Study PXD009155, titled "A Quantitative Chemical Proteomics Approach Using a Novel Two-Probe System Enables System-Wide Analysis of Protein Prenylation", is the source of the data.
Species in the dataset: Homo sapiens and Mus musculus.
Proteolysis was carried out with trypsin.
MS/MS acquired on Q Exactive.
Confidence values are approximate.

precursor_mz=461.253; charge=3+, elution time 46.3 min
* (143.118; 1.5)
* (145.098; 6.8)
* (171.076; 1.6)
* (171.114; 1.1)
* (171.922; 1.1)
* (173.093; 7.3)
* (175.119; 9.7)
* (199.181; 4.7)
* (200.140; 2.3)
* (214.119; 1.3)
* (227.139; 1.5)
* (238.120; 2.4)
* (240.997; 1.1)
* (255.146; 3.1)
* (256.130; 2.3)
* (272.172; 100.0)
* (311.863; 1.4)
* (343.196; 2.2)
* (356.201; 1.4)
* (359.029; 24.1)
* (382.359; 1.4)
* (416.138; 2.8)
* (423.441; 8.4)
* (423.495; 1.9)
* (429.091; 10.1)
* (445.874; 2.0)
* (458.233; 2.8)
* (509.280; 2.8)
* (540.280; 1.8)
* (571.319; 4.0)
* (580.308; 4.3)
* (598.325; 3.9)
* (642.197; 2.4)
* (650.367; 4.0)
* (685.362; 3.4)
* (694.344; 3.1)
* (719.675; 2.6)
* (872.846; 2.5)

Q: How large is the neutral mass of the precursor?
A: The m/z less the proton mass (1.00728), all multiplied by 3, is 1380.737 Da.

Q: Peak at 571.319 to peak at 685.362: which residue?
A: Difference 114.043, in line with asparagine (N) (residue mass 114.043).

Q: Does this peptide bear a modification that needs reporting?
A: No, there is none to report.

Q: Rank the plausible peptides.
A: TAVAPSAVNLADPR (0.99)

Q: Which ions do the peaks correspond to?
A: y2+ at 272.172; y1+ at 175.119; b2+ at 173.093; a2+ at 145.098; b7-H2O+ at 580.308; y5+ at 571.319; b7+ at 598.325; y6+ at 685.362; y2-NH3+ at 255.146; y4+ at 458.233; b6-H2O+ at 509.280; APS-H2O internal at 238.120; APS internal at 256.130; b4+ at 343.196; AV-CO internal at 143.118; VN internal at 214.119; AV internal at 171.114